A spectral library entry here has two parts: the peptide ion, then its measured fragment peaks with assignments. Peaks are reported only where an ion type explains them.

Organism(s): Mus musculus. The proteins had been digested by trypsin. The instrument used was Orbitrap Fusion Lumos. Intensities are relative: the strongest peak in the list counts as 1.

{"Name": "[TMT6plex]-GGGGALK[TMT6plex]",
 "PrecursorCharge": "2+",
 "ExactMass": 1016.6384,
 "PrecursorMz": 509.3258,
 "mz": [186.087, 230.170, 243.109, 259.196, 287.191, 316.218, 344.213, 359.250, 376.275, 458.256, 489.359, 500.321, 529.292, 614.382, 642.377, 674.440, 731.461],
 "intensity": [0.02, 1.00, 0.02, 0.06, 0.13, 0.05, 0.15, 0.02, 0.62, 0.03, 0.24, 0.04, 0.78, 0.32, 0.31, 0.08, 0.15],
 "label": ["internal GGA", "tag ion", "internal GGGA", "a1", "b1", "a2", "b2", "y1-NH3", "y1", "b4", "y2", "parent-H2O^2+", "b5", "a6", "b6", "y5", "y6"]}
ID confidence: 0.90

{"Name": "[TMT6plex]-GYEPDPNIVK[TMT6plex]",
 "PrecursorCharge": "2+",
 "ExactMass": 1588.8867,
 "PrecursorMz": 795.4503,
 "mz": [136.076, 212.103, 230.170, 287.191, 325.187, 376.276, 422.260, 424.181, 450.255, 475.344, 537.266, 551.303, 579.297, 588.428, 676.351, 702.471, 782.496, 786.447, 791.377, 799.523, 1002.470, 1011.603, 1087.558, 1115.553, 1214.621],
 "intensity": [0.11, 0.10, 0.68, 0.20, 0.10, 0.44, 0.17, 0.05, 0.26, 0.29, 0.05, 0.29, 0.58, 0.11, 0.05, 0.05, 0.05, 0.07, 0.99, 1.00, 0.10, 0.22, 0.05, 0.09, 0.09],
 "label": ["immonium Y", "internal PN", "tag ion", "b1", "internal PNI", "y1", "a2", "internal PDPN", "b2", "y2", "internal PDPNI", "a3", "b3", "y3", "b4", "y4", "y5-NH3", "parent-H2O^2+", "b5", "y5", "b7", "y7", "a8", "b8", "b9"]}
ID confidence: 0.99